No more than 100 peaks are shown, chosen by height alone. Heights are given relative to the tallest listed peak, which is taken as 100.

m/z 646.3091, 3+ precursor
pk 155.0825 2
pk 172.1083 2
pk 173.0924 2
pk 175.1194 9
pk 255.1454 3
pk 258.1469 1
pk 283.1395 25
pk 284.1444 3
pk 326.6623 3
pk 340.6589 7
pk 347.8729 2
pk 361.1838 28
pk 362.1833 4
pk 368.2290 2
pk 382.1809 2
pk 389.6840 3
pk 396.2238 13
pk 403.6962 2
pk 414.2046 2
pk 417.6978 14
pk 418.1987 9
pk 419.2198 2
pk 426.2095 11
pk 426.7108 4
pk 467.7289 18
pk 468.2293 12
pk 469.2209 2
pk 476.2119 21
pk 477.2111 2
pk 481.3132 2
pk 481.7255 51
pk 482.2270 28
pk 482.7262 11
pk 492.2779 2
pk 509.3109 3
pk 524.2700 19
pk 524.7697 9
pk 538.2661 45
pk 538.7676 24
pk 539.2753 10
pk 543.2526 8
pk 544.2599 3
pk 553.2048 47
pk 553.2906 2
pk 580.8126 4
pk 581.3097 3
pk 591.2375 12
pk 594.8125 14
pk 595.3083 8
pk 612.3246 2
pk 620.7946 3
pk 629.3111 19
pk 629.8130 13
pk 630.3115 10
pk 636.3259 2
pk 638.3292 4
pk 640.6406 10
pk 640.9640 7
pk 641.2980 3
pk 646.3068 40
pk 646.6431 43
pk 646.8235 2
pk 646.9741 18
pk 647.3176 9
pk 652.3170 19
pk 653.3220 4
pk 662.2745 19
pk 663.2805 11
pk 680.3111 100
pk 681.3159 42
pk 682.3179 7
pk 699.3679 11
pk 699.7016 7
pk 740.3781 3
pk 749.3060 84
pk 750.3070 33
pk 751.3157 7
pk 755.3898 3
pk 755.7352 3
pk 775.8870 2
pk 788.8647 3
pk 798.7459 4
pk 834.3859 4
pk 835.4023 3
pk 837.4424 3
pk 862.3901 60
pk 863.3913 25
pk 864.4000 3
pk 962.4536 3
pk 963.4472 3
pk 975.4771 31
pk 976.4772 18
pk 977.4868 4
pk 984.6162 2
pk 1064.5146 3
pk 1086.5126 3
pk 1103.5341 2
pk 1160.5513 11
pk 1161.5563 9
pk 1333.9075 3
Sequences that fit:
  AEGREHPGQLLSADDGER (99%)
Modified residues: none
Molecular formula: C78H125N27O31
Theoretical neutral mass: 1935.9035 Da
Precursor mass error: +1.0 ppm
Explained intensity: 80%
Backbone bonds with an ion: 13 of 17
Protein match: Protein naked cuticle homolog 2 (NKD2, Q969F2)
Location: 75-92
Explained peaks: 155.0825: int. PG; 173.0924: a2; 175.1194: y1; 283.1395: int. PGQ; 284.1444: int. PGQ 13C; 340.6589: b6++; 361.1838: y3; 362.1833: y3 13C; 396.2238: int. PGQL; 414.2046: b4; 417.6978: b8++; 418.1987: b8++ 13C; 476.2119: y4; 477.2111: y4 13C; 481.7255: b9++; 482.2270: b9++ 13C; 482.7262: b9++ 13C2; 509.3109: int. PGQLL; 538.2661: b10++; 538.7676: b10++ 13C; 543.2526: b5; 544.2599: b5 13C; 591.2375: y5; 594.8125: b11++; 620.7946: y12-NH3++; 629.3111: y12++; 629.8130: y12++ 13C; 630.3115: y12++ 13C2; 638.3292: b12++; 640.6406: precursor-NH3+++; 646.3068: precursor+++; 646.6431: precursor+++ 13C; 646.9741: precursor+++ 13C2; 652.3170: a6; 653.3220: a6 13C; 662.2745: y6; 663.2805: y6 13C; 680.3111: b6; 681.3159: b6 13C; 682.3179: b6 13C2; 749.3060: y7; 750.3070: y7 13C; 751.3157: y7 13C2; 788.8647: b15++; 834.3859: b8; 862.3901: y8; 863.3913: y8 13C; 864.4000: y8 13C2; 962.4536: b9; 975.4771: y9; 976.4772: y9 13C; 977.4868: y9 13C2; 1086.5126: y10-NH3; 1103.5341: y10; 1160.5513: y11; 1161.5563: y11 13C

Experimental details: The biological source of the sample is Homo sapiens. Experimental condition: strain: U2OS; extract: His10-SUMO-2 conjugate purification (denaturing). The digestion used trypsin. Fragmentation method: HCD.